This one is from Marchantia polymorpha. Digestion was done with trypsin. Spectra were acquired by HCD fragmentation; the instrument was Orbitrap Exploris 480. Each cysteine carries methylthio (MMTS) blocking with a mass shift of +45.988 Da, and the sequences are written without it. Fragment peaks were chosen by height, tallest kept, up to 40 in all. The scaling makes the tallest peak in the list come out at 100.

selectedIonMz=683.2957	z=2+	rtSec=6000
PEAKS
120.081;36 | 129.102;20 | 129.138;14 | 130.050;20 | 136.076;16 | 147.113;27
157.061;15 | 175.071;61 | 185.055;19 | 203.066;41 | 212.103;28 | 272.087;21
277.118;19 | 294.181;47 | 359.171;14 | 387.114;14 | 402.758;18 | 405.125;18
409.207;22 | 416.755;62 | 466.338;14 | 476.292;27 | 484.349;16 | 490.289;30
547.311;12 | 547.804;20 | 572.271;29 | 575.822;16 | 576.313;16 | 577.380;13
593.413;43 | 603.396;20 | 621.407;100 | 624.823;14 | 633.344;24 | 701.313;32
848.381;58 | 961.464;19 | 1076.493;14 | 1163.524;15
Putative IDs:
1. DSSDLFEYDFK, 99%
Mods: none
Monoisotopic mass: 1364.5772 Da
Precursor error: -0.3 ppm
Intensity explained: 50%
Bonds covered: 9 of 10
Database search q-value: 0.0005
Protein: Protein CHUP1, chloroplastic (AXG93_1593s1130, A0A176WMQ7)
Residues: 165-175
Taxon: Marchantia polymorpha
Precursor neutral mass: 1364.577 Da
Order taken from the database: D1-S2
Assignments:
175.07  a2
848.38  y6
294.18  y2
203.07  b2
120.08  immonium F
701.31  y5
572.27  y4
147.11  y1
409.21  y3
272.09  b3-H2O
129.10  y1-H2O
961.46  y7
185.06  b2-H2O
277.12  int. FE
405.13  b4
136.08  immonium Y
1163.52  y9
387.11  b4-H2O
1076.49  y8